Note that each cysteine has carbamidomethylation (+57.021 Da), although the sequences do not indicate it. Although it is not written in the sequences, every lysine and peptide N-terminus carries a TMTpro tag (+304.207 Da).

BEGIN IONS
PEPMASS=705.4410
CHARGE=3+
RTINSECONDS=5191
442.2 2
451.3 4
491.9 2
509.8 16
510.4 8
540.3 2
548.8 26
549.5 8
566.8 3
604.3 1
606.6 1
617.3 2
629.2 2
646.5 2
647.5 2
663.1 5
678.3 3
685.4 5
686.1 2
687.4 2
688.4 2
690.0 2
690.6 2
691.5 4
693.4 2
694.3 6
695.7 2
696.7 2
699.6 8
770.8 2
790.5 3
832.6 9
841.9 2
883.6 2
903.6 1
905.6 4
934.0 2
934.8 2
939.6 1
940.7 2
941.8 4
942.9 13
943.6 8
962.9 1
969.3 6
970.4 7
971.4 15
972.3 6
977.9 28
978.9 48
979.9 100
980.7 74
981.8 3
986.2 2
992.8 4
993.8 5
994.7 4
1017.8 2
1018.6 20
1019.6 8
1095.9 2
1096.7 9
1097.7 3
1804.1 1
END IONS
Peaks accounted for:
- 451.3: y1 +K
- 883.6: y2 +K
- 1096.7: y4 +NV
- 548.8: y4++
- 663.1: y6++ +ID
- 770.8: y8++ +SE
- 790.5: b4
- 903.6: b5 +I
- 1018.6: b6 +D
- 509.8: b6++
- 566.8: b7++ +N
- 832.6: b9++ +VK
- 699.6: precursor-H2O+++
- 1019.6: b6 isotope
- 1097.7: y4 isotope
Top hit: LRSEIDNVKK - 0.99
Chemical formula: C75[13C]21H167N19[15N]6O26
Calculated mass: 2113.3041 Da
Precursor mass error: -1.4 ppm
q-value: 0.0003
From protein: Keratin, type II cytoskeletal 1 (KRT1, P04264)
Organism: Homo sapiens
Order taken from the database: L1-R2, S3-E4

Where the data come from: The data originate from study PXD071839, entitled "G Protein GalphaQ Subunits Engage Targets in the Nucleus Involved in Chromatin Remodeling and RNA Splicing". Material from Homo sapiens was analysed. Biotin labeling (500 µM, 1 h), streptavidin pulldown, on-bead trypsin digestion, TMT10plex labeling, high-pH reversed-phase fractionation into 8 fractions; nano-LC C18 on Orbitrap Fusion with multinotch SPS-MS3; Proteome Discoverer 2.4. Recorded for this sample: strain: HEK293A; material: cells; extract: streptavidin pulldown of biotinylated proteins; multiplexed conditions: Galphaq(Q209L)-TurboID, Galphaq(wild type)-TurboID, TurboID-CaaX control. The protease here was trypsin. Fragmentation was carried out by CID, with Orbitrap Fusion as the instrument. MS2 resolution: low (0.5 m/z tolerance).